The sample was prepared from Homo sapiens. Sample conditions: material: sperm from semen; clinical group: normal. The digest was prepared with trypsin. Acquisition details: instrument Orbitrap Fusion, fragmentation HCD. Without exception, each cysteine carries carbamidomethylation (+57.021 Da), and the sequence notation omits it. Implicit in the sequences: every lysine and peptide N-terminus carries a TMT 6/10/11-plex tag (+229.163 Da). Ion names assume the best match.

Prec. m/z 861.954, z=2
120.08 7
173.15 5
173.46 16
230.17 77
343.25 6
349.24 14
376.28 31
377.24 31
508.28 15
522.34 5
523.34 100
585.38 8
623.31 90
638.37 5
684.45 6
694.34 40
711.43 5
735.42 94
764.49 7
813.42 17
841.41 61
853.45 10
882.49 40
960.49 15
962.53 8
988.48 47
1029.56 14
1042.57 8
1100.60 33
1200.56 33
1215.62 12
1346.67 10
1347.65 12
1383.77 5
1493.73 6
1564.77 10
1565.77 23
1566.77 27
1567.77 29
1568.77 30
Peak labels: 523.34 -> y(2); 735.42 -> y(4); 623.31 -> b(3); 230.17 -> tag ion; 841.41 -> b(5); 988.48 -> b(6); 694.34 -> b(4); 882.49 -> y(5); 1100.60 -> y(7); 1200.56 -> b(8); 377.24 -> b(1); 376.28 -> y(1); 813.42 -> a(5); 508.28 -> b(2); 960.49 -> a(6); 1029.56 -> y(6); 349.24 -> a(1); 1215.62 -> y(8); 853.45 -> prec-NH3^2; 1346.67 -> y(9); 120.08 -> Imm-F; 638.37 -> y(3)
Top hit: FMDAFFPDFK
Assignment confidence: secure
Close rivals: none in contention
PTMs: only the fixed ones
Share of listed intensity explained: 79%
Cleavages seen: 9 of 9
Protein match: Thioredoxin domain-containing protein 3 (NME8, Q8N427)
Protein positions: 299-308
Protein's organism: Homo sapiens
Measured neutral mass: 1721.893 Da